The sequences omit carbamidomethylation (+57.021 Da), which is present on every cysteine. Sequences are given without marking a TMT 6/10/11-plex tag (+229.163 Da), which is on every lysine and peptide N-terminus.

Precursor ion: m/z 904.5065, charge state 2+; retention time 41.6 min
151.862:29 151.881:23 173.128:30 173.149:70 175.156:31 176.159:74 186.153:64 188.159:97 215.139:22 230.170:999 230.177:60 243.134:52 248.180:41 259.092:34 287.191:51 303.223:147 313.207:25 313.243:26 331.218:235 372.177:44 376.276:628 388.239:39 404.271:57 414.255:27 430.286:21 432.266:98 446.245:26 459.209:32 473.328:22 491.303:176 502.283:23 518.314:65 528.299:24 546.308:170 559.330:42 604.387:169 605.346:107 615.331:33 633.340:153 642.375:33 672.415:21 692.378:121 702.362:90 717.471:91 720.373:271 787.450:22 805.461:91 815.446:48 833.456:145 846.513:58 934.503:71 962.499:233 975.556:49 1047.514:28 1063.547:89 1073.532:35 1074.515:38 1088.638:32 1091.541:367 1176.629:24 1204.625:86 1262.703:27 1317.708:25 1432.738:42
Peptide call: TTNSSLEEIIDK (confidence 0.99)
Chemical formula: C72[13C]8H136N16[15N]2O28
Monoisotopic mass: 1806.9981 Da
Matched intensity: 86%
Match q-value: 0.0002
Protein: Vacuolar protein sorting 13 homolog C (Vps13c, A0A8I5ZMR7)
Location: 709-720
Protein's organism: Rattus norvegicus
Residues whose order the peaks leave open: none
Explained peaks:
376.28: y1
491.30: y2
604.39: y3
717.47: y4
846.51: y5
975.56: y6
1088.64: y7
1262.70: y9
331.22: b1
432.27: b2
546.31: b3
633.34: b4
720.37: b5
833.46: b6
962.50: b7
1091.54: b8
1204.63: b9
1317.71: b10
1432.74: b11
414.26: b2-H2O
528.30: b3-H2O
615.33: b4-H2O
702.36: b5-H2O
815.45: b6-H2O
1073.53: b8-H2O
1074.52: b8-NH3
303.22: a1
404.27: a2
518.31: a3
605.35: a4
692.38: a5
805.46: a6
934.50: a7
1063.55: a8
1176.63: a9
215.14: internal LE-CO
243.13: internal LE
259.09: internal EE
372.18: internal LEE
459.21: internal SLEE
230.17: tag ion

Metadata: The sample derives from Rattus norvegicus. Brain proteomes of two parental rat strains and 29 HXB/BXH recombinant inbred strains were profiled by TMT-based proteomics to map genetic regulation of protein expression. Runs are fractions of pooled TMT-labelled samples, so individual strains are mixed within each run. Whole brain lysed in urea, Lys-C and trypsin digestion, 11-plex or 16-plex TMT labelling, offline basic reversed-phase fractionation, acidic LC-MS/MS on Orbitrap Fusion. Sample details: material: whole brain. The enzyme used for digestion was trypsin. Fragmentation was carried out by HCD, with Orbitrap Fusion as the instrument.